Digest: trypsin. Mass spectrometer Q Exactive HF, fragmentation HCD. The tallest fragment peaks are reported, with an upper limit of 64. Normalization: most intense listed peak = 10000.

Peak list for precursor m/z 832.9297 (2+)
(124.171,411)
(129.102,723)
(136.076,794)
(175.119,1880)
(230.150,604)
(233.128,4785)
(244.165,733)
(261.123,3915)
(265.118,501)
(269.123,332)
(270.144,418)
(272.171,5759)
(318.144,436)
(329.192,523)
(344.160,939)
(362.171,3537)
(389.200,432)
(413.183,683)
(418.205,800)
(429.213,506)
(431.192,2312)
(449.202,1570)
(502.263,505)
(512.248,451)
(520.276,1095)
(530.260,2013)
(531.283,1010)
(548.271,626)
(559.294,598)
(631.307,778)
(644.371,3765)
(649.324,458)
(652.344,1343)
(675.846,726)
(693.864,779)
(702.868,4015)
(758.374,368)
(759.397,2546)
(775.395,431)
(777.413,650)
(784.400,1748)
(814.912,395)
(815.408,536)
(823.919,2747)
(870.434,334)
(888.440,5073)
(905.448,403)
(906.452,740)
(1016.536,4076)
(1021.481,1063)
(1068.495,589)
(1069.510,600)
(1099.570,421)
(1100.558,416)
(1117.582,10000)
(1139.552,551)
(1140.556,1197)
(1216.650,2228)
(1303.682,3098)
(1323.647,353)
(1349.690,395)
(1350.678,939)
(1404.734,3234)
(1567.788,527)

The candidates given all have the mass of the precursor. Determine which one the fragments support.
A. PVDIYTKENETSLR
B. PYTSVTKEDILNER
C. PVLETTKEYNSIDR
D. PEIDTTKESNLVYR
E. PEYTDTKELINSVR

It is B, PYTSVTKEDILNER.

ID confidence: very strong
Fragment annotation: 136.076 -> imm(Y) | 175.119 -> y1 | 230.150 -> internal TK | 233.128 -> a2 | 261.123 -> b2 | 265.118 -> internal YT | 344.160 -> b3-H2O | 362.171 -> b3 | 389.200 -> internal TSVT | 418.205 -> y3 | 431.192 -> b4-H2O | 449.202 -> b4 | 520.276 -> a5 | 530.260 -> b5-H2O | 531.283 -> y4 | 548.271 -> b5 | 559.294 -> y9++ | 631.307 -> b6-H2O | 644.371 -> y5 | 649.324 -> b6 | 652.344 -> y11++ | 693.864 -> y12-H2O++ | 702.868 -> y12++ | 759.397 -> y6 | 775.395 -> y13-H2O++ | 777.413 -> b7 | 784.400 -> y13++ | 823.919 -> precursor-H2O++ | 870.434 -> y7-H2O | 888.440 -> y7 | 906.452 -> b8 | 1016.536 -> y8 | 1021.481 -> b9 | 1099.570 -> y9-H2O | 1100.558 -> y9-NH3 | 1117.582 -> y9 | 1216.650 -> y10 | 1303.682 -> y11 | 1404.734 -> y12 | 1567.788 -> y13